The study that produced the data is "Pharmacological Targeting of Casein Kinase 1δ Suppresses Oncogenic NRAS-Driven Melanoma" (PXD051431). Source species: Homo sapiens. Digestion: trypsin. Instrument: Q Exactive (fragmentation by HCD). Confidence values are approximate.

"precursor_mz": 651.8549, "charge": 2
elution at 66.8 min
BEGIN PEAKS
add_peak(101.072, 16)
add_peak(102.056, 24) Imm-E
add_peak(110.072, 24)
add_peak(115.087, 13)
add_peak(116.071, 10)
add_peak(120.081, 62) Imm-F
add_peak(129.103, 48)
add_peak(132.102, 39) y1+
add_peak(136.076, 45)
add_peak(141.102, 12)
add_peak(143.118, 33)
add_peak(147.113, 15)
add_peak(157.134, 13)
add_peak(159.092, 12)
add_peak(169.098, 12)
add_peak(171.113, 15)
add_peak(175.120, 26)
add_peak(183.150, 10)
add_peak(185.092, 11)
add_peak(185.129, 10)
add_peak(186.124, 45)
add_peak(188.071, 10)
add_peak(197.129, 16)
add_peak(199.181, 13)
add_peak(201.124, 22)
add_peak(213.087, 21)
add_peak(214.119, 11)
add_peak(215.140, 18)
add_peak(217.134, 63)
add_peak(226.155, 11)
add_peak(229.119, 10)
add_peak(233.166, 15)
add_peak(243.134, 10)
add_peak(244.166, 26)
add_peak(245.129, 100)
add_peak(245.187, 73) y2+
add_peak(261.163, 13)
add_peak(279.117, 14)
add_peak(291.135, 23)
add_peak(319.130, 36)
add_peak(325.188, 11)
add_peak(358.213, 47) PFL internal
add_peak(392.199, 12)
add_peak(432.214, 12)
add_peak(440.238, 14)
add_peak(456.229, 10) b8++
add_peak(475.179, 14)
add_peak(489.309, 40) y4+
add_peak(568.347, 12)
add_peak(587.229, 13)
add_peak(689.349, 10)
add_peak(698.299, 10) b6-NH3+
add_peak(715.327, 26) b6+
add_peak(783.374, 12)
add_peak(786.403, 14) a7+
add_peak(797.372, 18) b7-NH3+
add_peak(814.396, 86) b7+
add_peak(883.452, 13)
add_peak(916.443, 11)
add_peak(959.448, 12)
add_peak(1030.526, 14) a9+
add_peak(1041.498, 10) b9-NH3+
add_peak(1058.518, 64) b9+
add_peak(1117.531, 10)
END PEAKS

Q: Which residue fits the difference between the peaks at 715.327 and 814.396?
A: The spacing of 99.069 matches valine (V), whose residue mass is 99.068.

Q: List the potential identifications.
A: VKEDENVPFLL
Match confidence: 0.98
Also possible: none in contention

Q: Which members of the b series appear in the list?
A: b6, b7, b8 and b9.